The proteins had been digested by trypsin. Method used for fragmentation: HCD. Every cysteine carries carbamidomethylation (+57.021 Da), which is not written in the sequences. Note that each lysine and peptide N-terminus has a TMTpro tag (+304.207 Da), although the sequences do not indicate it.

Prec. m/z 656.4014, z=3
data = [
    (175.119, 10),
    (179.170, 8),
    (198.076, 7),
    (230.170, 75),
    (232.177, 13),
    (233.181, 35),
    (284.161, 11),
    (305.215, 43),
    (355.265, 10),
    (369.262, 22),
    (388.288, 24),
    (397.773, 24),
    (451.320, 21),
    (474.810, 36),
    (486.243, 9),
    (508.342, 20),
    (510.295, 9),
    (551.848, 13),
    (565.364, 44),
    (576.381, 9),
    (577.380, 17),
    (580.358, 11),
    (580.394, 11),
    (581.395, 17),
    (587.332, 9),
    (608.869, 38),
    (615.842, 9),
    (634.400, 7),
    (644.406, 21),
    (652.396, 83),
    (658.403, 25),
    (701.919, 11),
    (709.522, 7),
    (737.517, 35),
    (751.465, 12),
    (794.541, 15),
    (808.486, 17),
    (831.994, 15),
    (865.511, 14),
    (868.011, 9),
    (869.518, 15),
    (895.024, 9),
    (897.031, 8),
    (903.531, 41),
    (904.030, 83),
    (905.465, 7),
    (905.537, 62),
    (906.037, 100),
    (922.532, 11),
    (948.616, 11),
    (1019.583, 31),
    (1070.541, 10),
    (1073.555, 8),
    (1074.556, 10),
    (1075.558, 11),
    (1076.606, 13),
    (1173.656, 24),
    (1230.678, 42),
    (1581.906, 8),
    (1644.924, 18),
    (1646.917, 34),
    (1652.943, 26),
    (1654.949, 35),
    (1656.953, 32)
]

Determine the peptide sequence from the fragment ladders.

A precursor at m/z 656.4014 with charge 3+ means a neutral mass of 1966.182 Da.

Take water plus a proton (19.018) as the start and read the y series from the C-terminus:
y1 451.320: +432.302 = K(+304.21)
y2 508.342: +57.022 = G
y3 565.364: +57.022 = G
y4 652.396: +87.032 = S
y5 751.465: +99.069 = V
y6 808.486: +57.021 = G
y7 865.511: +57.025 = G
y8 922.532: +57.021 = G
y9 1019.583: +97.051 = P
y10 1076.606: +57.023 = G
y11 1173.656: +97.050 = P
y12 1230.678: +57.022 = G
From: last y ion; to: whole peptide (MH+); difference: 736.51 = K(+304.21) with the terminal +304.21

b ladder from the N-terminus, baseline proton = 1.007:
b1 737.517: +736.510 = K(+304.21) with the terminal +304.21
b2 794.541: +57.024 = G
b4 948.616: +154.075 = tentatively G + P, order unknown

The matched peptide reads KGPGPGGGVSGGK and has a calculated mass of 1966.178 Da.

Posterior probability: 0.99
Peak assignments:
305.215 → intact tag
369.262 → b1²⁺
397.773 → b2²⁺
451.320 → y1
474.810 → b4²⁺
508.342 → y2
510.295 → y9²⁺
551.848 → b6²⁺
565.364 → y3
580.358 → b7²⁺
587.332 → y11²⁺
608.869 → b8²⁺
615.842 → y12²⁺
652.396 → y4
658.403 → b9²⁺
701.919 → b10²⁺
709.522 → a1
737.517 → b1
751.465 → y5
794.541 → b2
808.486 → y6
865.511 → y7
922.532 → y8
948.616 → b4
1019.583 → y9
1076.606 → y10
1173.656 → y11
1230.678 → y12